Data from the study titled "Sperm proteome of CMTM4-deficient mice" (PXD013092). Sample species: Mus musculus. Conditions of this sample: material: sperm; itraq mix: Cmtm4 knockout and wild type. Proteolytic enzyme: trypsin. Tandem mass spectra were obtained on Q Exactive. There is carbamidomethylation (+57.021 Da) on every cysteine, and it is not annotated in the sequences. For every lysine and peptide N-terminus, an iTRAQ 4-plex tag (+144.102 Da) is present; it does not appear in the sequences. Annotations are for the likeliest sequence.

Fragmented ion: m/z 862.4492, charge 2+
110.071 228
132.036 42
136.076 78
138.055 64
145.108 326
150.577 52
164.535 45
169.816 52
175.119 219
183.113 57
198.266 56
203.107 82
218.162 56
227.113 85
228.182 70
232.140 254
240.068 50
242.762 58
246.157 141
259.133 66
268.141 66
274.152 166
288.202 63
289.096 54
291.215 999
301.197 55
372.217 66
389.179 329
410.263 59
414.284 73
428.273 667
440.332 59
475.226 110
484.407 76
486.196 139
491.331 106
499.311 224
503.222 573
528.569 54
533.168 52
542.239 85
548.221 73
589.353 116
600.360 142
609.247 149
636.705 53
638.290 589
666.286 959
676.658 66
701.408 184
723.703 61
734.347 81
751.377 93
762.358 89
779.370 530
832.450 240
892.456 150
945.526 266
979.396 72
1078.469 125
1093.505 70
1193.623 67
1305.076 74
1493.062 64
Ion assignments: [(110.071, "immonium H"), (136.076, "immonium Y"), (145.108, "whole tag"), (246.157, "a1"), (274.152, "b1"), (291.215, "y1"), (389.179, "b2"), (410.263, "y2-H2O"), (428.273, "y2"), (475.226, "a3"), (486.196, "b3-NH3"), (499.311, "y3"), (503.222, "b3"), (600.360, "y4"), (638.290, "a4"), (666.286, "b4"), (701.408, "y5"), (751.377, "a5"), (779.370, "b5"), (832.450, "y6"), (892.456, "b6"), (945.526, "y7")]
Best hit: EDNYIIMTTAHK (prob. 99%)
Modifications: only the fixed ones
Elemental formula: C70[13C]6H122N18[15N]2O23S
Share of listed intensity explained: 69%
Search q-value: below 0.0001
Source protein: Endoplasmic reticulum lectin 1 (Erlec1, Q8VEH8)
Residues: 63-74
Taxon: Mus musculus